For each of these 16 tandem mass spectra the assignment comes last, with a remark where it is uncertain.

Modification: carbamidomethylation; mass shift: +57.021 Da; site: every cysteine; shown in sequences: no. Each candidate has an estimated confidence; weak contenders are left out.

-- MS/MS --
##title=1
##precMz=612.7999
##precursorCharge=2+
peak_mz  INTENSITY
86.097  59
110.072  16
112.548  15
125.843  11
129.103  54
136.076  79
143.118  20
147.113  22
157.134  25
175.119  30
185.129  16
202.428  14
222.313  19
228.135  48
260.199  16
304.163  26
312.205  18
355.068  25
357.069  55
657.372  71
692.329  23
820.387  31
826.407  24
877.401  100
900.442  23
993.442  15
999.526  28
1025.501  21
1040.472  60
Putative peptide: ALYGGASSVDER, probability 80%
Identified fragments: 86.097: L/I immonium, 136.076: Y immonium, 157.134: a2, 175.119: y1, 185.129: b2, 304.163: y2, 692.329: y6, 820.387: y8, 877.401: y9, 1040.472: y10

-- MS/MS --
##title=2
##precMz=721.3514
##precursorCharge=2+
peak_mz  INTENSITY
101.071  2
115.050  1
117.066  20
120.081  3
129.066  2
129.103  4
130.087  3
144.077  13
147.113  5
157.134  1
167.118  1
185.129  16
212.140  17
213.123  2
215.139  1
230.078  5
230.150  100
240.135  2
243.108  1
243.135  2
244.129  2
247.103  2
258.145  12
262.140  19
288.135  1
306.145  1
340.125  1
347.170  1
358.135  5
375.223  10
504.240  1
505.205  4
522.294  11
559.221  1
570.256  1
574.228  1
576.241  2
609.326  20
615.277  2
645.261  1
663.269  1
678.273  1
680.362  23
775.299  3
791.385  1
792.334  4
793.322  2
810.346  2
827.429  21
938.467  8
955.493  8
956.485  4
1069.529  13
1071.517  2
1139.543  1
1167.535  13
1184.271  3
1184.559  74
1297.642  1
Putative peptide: unidentified

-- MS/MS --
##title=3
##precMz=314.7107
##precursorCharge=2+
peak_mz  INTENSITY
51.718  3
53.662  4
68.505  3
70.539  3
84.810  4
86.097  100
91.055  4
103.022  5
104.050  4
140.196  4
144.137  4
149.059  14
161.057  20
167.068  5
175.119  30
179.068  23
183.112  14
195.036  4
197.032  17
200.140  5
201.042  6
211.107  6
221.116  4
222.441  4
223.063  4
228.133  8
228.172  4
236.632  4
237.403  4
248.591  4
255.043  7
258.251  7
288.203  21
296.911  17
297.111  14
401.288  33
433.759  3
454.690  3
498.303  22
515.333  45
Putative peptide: none found

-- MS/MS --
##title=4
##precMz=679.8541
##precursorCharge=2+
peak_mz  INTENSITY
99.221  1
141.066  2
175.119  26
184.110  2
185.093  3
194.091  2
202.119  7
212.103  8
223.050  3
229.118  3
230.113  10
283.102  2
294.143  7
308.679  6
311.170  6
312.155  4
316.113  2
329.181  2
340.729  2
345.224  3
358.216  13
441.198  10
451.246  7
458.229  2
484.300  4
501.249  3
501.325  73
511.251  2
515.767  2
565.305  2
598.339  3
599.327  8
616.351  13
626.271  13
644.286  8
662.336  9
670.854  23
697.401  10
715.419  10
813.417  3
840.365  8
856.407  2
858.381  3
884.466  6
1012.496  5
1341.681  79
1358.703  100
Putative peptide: no reliable match

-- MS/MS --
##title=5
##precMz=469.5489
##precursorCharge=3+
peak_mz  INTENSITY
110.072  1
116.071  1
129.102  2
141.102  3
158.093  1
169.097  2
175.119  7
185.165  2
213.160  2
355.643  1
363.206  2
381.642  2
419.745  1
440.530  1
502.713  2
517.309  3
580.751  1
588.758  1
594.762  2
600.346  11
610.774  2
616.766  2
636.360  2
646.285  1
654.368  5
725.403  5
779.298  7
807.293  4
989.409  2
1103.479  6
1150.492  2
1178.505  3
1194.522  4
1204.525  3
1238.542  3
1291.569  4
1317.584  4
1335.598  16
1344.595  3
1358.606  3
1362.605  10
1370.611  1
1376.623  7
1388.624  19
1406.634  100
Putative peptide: unassigned

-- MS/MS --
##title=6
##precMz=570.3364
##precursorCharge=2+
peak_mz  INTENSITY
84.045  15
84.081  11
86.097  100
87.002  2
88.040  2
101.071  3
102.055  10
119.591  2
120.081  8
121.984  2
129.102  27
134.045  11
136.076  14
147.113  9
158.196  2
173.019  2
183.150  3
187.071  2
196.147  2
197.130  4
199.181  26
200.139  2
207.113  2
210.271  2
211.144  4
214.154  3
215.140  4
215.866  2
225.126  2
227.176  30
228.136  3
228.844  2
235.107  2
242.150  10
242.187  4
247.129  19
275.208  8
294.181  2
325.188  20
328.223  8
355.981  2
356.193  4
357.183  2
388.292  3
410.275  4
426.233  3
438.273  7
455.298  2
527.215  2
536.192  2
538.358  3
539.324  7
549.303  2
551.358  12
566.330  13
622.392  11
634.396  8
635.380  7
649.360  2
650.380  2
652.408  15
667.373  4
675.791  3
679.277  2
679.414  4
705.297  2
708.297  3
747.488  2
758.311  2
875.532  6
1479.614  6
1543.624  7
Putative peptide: unidentified

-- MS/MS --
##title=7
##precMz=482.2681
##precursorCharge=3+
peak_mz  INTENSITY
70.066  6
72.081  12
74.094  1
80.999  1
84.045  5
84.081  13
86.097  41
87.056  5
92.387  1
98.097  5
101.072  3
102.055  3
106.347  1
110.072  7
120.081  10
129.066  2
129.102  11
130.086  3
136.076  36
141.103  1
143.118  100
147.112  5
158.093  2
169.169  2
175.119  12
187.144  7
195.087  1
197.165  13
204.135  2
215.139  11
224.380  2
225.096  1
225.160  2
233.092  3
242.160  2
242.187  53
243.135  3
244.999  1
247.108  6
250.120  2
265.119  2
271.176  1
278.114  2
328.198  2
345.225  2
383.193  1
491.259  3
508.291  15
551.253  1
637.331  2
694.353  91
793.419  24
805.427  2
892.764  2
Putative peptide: unknown

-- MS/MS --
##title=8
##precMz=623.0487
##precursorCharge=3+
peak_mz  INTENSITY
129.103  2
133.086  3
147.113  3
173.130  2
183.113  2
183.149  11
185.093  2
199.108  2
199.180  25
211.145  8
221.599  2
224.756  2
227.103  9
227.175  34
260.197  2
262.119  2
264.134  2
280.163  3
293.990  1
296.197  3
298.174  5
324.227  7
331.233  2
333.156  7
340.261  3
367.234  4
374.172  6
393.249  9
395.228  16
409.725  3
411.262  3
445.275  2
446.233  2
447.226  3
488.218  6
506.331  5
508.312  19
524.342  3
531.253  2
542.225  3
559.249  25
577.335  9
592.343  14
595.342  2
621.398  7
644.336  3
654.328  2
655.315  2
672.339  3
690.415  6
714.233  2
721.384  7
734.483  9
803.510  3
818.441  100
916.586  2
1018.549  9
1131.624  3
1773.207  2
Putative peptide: no reliable match

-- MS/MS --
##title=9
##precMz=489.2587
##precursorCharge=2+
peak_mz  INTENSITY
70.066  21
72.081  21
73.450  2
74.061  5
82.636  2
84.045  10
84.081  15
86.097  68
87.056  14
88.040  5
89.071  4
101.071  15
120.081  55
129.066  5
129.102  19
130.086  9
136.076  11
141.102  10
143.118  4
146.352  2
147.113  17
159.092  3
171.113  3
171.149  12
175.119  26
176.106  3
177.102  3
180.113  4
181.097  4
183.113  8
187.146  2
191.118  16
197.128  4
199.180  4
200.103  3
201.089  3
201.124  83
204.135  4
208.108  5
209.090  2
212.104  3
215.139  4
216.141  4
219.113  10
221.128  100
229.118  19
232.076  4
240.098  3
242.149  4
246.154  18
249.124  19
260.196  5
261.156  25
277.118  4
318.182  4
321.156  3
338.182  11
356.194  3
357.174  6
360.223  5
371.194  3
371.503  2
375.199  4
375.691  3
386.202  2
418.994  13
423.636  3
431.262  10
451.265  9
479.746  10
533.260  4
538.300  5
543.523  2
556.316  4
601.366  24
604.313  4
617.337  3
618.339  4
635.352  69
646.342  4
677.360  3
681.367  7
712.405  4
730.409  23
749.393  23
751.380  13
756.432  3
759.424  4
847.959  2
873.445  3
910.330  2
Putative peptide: DLNPSIYR, probability 80%
Identified fragments: 70.066: P immonium, 86.097: L/I immonium, 87.056: N immonium, 88.040: a1, 136.076: Y immonium, 175.119: y1, 201.124: a2, 229.118: b2, 318.182: y5++, 321.156: y2-NH3, 338.182: y2, 375.199: y6++, 451.265: y3, 538.300: y4, 617.337: y5-H2O, 635.352: y5, 749.393: y6

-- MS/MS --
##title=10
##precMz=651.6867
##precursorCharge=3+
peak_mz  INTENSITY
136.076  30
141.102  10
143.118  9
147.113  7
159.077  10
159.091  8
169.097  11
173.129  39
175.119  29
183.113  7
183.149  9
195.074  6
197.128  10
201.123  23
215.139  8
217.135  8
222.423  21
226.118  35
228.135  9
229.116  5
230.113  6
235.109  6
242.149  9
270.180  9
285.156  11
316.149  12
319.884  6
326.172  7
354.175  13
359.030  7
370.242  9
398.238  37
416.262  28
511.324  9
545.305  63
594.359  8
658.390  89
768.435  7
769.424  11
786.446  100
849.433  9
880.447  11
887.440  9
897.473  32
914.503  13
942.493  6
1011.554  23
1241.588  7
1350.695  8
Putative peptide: unassigned

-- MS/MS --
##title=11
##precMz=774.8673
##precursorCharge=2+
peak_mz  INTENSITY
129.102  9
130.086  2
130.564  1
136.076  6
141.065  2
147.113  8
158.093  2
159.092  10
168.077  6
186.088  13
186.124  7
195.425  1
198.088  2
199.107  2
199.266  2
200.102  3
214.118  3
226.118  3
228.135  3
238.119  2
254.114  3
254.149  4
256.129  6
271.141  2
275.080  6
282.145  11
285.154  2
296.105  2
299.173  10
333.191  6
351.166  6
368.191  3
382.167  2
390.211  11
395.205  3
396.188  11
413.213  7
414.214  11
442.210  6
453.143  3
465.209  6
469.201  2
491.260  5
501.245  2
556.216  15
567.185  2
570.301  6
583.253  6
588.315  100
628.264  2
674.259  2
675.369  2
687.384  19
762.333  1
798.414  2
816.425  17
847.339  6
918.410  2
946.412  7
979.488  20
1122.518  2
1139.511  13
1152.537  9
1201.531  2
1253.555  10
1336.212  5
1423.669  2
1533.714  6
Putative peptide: unassigned

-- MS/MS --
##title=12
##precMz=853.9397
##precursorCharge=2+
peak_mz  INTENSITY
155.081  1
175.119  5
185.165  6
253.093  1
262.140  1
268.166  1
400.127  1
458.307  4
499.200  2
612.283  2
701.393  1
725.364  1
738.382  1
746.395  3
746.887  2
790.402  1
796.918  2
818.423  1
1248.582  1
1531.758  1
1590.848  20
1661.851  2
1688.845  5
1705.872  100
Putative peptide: unknown

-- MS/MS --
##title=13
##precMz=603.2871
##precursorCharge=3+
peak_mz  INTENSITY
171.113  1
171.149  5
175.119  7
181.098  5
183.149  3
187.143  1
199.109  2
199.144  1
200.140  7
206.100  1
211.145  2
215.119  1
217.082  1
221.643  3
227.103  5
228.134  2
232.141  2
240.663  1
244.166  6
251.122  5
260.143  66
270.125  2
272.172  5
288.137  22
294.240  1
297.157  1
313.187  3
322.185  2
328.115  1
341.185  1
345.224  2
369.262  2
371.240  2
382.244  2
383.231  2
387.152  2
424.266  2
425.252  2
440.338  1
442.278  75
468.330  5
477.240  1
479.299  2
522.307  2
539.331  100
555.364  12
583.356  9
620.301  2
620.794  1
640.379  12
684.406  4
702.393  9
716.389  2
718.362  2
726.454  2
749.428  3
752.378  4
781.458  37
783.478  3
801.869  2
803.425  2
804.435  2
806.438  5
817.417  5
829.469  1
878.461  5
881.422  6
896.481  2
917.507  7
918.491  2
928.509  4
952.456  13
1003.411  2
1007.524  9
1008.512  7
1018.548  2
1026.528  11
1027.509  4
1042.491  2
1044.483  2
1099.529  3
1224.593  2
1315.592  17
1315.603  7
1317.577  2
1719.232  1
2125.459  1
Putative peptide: no confident match

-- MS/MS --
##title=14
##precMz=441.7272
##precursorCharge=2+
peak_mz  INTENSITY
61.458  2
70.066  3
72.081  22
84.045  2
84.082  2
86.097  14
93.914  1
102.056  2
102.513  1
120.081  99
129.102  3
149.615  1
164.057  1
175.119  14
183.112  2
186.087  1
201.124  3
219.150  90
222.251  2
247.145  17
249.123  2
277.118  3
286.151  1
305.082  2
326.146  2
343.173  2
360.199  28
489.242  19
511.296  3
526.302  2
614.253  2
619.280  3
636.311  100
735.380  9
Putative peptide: FVFEGQR, probability 95%
Matched intensity: 90%
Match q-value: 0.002
Identified fragments: 72.081: V immonium, 84.045: E-H2O immonium, 102.056: E immonium, 120.081: F immonium, 175.119: y1, 186.087: GQ internal, 219.150: a2, 247.145: b2, 249.123: FE-CO internal, 277.118: FE internal, 286.151: y2-NH3, 343.173: y3-NH3, 360.199: y3, 489.242: y4, 619.280: y5-NH3, 636.311: y5, 735.380: y6

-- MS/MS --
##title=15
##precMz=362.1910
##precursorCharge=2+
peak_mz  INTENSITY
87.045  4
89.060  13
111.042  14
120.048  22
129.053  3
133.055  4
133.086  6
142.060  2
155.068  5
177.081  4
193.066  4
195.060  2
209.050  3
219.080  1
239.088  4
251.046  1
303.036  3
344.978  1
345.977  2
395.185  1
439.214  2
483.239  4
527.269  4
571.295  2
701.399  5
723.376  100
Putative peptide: unidentified

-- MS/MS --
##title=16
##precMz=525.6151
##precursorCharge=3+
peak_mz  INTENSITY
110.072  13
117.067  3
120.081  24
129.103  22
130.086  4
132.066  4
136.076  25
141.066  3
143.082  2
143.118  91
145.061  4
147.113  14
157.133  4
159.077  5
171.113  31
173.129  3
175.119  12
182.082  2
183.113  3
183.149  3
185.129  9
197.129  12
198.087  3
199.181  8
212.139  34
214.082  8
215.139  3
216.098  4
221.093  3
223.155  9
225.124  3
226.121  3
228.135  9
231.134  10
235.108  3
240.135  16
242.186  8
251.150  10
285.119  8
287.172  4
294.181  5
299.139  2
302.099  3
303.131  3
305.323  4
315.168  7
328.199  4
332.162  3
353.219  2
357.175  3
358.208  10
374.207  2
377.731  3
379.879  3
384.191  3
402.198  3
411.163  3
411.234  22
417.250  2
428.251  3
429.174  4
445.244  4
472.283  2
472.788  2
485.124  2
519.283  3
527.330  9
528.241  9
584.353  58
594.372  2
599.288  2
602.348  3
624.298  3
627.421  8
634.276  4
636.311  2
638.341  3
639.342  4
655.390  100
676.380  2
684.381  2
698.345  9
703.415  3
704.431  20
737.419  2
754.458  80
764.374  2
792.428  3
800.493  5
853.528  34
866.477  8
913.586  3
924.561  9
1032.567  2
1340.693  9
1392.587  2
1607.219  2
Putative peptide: none found

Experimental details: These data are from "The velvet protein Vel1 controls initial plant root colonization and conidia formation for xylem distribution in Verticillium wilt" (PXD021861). Origin (species): Verticillium dahliae JR2. Digestion was done with trypsin. The measurements were made on Q Exactive HF. Fragment peaks have been charge-reduced to 1+ wherever their charge could be determined.